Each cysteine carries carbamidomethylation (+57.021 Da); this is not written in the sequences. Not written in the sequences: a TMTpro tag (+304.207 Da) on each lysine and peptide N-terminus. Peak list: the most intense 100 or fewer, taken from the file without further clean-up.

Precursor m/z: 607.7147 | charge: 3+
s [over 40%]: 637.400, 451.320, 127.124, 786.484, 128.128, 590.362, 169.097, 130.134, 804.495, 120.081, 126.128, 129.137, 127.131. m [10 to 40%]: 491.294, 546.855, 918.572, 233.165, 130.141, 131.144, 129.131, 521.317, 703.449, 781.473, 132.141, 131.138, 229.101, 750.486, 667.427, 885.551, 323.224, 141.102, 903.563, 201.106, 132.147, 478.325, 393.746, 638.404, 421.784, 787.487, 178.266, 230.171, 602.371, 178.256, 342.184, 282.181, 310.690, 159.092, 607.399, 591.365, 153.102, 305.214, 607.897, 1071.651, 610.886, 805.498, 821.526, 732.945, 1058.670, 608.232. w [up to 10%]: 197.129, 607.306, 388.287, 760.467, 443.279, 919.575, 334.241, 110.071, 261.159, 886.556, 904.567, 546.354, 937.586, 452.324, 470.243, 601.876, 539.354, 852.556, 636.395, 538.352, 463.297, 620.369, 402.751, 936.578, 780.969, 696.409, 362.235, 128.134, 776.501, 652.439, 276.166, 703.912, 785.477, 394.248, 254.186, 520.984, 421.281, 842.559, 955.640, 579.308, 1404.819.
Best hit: WVLTVPAIWK
Confidence in the match: favoured, 65%
Other contenders: WVITVPAIWK - outside chance, 35%
The I/L forms fit the peaks equally well.
Observed mass: 1820.122 Da
Peak labels (first sequence):
126.128  tag reporter
127.124  tag reporter
127.131  tag reporter
128.128  tag reporter
128.134  tag reporter
129.131  tag reporter
129.137  tag reporter
130.134  tag reporter
130.141  tag reporter
131.138  tag reporter
131.144  tag reporter
132.141  tag reporter
132.147  tag reporter
141.102  internal PA-CO
159.092  W immonium
169.097  internal PA
197.129  internal VP
282.181  internal PAI
305.214  intact tag
310.690  y_2-NH3^2
402.751  y_4-NH3^2
451.320  y_1
452.324  y_1+i
463.297  a_1
491.294  b_1
590.362  b_2
591.365  b_2+i
620.369  y_2-NH3
637.400  y_2
638.404  y_2+i
703.449  b_3
750.486  y_3
776.501  a_4
786.484  b_4-H2O
787.487  b_4-H2O+i
804.495  b_4
805.498  b_4+i
821.526  y_4
885.551  b_5-H2O
886.556  b_5-H2O+i
903.563  b_5
904.567  b_5+i
918.572  y_5
919.575  y_5+i
1071.651  b_7

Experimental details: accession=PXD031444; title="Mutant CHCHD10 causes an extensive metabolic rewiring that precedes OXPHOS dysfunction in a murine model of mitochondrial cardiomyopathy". Organism(s): Mus musculus. Sample conditions: material: heart. Protein cleavage by trypsin. Measured on Orbitrap Fusion Lumos (HCD).